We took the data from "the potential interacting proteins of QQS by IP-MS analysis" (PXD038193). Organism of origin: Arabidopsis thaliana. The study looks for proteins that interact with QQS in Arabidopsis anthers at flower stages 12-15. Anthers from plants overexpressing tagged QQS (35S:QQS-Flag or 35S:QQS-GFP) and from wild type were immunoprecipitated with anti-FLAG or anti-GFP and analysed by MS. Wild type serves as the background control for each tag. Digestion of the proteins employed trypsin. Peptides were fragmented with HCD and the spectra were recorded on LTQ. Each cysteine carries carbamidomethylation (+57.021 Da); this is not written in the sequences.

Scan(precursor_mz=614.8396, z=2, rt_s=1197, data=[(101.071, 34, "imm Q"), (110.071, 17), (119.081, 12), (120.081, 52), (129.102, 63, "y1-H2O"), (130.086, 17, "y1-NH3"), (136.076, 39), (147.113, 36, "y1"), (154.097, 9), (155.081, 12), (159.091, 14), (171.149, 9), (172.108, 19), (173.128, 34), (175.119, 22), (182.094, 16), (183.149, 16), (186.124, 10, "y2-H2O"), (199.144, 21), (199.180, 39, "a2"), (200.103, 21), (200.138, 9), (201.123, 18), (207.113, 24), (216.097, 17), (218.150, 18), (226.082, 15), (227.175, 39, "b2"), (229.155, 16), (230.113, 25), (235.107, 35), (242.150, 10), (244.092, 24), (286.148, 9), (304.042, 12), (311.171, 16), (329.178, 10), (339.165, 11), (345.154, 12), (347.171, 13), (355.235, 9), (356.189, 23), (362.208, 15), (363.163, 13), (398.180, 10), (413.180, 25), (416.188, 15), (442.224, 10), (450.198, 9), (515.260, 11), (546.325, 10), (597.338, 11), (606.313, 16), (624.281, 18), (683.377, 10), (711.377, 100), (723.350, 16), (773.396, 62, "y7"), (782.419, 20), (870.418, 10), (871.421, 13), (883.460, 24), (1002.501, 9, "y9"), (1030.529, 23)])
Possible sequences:
  LLTQPACIQGK (prob. 90%)
Modified residues: only the fixed ones
Elemental formula: C53H93N15O16S
Bond coverage: 3 of 10
Residues whose order the peaks leave open: T3-Q4, P5-G10